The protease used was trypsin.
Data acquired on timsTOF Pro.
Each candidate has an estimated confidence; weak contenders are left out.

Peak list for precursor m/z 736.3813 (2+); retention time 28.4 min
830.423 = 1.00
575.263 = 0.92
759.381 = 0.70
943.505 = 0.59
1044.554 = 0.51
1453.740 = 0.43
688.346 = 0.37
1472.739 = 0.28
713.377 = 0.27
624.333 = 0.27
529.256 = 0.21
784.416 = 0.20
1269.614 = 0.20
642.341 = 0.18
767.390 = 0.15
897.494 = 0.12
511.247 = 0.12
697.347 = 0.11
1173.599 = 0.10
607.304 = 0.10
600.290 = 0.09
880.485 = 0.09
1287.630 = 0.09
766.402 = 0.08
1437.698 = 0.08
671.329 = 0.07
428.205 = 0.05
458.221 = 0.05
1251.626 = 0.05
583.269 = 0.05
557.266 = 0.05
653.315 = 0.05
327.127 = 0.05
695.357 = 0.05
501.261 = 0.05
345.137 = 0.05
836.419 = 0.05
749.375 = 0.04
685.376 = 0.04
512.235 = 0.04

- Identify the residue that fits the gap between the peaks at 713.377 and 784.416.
  Measured gap 71.039 versus residue mass 71.037: a match to alanine (A).

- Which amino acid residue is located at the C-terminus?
  Lysine, symbol K.

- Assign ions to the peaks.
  {"575.263": "y5", "688.346": "y6 +L", "759.381": "y7 +A", "830.423": "y8 +A", "943.505": "y9 +L", "1044.554": "y10 +T", "1173.599": "y11 +E", "1287.630": "y12 +N", "428.205": "b4", "529.256": "b5 +T", "642.341": "b6 +L", "713.377": "b7 +A", "784.416": "b8 +A", "897.494": "b9 +L", "671.329": "y6-NH3", "1269.614": "y12-H2O", "511.247": "b5-H2O", "512.235": "b5-NH3", "624.333": "b6-H2O", "695.357": "b7-H2O", "766.402": "b8-H2O", "767.390": "b8-NH3", "880.485": "b9-NH3", "501.261": "a5", "327.127": "internal NET-H2O", "345.137": "internal NET", "458.221": "internal LNET"}

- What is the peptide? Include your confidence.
  - ALNETLAALPDDTK: 0.99

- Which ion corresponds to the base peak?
  What appears at m/z 830.423 is y8, namely the last 8 residues (AALPDDTK), charge 1+.

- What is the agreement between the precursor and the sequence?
  The calculated m/z is 736.3856, so the error is -5.8 ppm.

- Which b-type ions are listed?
  b4, b5, b6, b7, b8 and b9.